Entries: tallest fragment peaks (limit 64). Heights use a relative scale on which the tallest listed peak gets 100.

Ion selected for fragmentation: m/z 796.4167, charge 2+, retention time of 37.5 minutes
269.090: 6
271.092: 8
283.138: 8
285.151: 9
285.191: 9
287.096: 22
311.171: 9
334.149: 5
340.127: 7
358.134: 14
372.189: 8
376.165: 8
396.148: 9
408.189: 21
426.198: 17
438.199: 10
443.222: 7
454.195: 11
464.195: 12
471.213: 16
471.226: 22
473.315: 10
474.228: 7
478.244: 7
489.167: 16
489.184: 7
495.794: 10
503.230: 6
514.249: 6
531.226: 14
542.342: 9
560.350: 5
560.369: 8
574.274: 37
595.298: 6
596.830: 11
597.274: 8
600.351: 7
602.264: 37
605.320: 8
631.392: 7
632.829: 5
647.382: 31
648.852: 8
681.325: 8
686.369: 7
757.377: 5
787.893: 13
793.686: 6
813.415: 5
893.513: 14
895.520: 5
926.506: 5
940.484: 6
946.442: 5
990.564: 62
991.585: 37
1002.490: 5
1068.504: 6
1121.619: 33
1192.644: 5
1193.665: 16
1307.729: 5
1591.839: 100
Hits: {"DGNIAMPFVSSGLKR": "very high, 99%"}
Mods: none; Chemical formula: C69H114N20O21S; Theoretical neutral mass: 1590.8188 Da; Intensity explained: 37%
Marked peaks:
- y9, 990.56
- b6, 602.26
- y10, 1121.62
- y6, 647.38
- b3, 287.10
- b5, 471.23
- y8, 893.51
- parent-NH3++, 787.89
- y11++, 596.83
- b5-NH3, 454.20
- y9++, 495.79
- y4, 473.32
- y5-H2O, 542.34
- internal-MPF, 376.17
- a5, 443.22
- b3-H2O, 269.09
- y5, 560.35
- y11, 1192.64

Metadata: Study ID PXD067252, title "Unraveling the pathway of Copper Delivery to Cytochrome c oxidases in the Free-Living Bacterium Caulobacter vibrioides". Derived from Caulobacter vibrioides NA1000. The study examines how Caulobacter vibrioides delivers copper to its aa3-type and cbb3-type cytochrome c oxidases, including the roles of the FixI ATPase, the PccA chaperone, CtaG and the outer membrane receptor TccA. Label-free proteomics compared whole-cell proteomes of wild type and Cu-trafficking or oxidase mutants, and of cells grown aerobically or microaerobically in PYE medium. The enzyme used for digestion was trypsin. What were the spectra measured on? timsTOF Pro.